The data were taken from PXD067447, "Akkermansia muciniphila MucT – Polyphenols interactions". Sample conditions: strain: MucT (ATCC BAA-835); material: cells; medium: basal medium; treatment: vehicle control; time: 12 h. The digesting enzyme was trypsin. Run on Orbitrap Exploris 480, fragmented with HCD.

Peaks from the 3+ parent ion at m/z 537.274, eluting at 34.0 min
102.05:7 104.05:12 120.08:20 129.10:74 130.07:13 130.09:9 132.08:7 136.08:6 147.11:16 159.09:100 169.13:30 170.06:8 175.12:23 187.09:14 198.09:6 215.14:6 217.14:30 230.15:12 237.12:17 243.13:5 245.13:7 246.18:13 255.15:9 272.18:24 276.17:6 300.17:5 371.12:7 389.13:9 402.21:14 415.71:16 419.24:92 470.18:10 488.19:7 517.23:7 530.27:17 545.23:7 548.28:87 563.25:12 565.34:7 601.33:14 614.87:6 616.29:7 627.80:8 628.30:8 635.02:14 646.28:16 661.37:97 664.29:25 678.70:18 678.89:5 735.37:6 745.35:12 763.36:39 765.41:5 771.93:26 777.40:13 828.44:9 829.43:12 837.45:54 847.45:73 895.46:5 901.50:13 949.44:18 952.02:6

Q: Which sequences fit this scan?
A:
1. FKDGDTVWIEPFR 0.98

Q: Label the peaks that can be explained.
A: 102.05 (E immonium), 120.08 (F immonium), 159.09 (W immonium), 175.12 (y1), 215.14 (int. IE-CO), 243.13 (int. IE), 272.18 (int. WI-CO), 276.17 (b2), 300.17 (int. WI), 389.13 (int. DGDT), 402.21 (y3-NH3), 415.71 (y6-NH3^2), 419.24 (y3), 530.27 (y4-H2O), 545.23 (b5-H2O), 548.28 (y4), 563.25 (b5), 646.28 (b6-H2O), 661.37 (y5), 664.29 (b6), 735.37 (a7), 745.35 (b7-H2O), 763.36 (b7), 829.43 (y6-H2O), 847.45 (y6), 949.44 (b8)

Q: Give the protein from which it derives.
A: 4Fe-4S ferredoxin iron-sulfur binding domain protein (Amuc_0984, B2UQS8), residues 95 to 107.

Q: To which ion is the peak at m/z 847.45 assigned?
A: m/z 847.45 represents y6, namely the last 6 residues (WIEPFR), charge 1+.

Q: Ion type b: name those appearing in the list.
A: b2, b5, b6, b7 and b8.

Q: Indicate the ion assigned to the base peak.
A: Identity of m/z 159.09: W immonium - the immonium ion of tryptophan.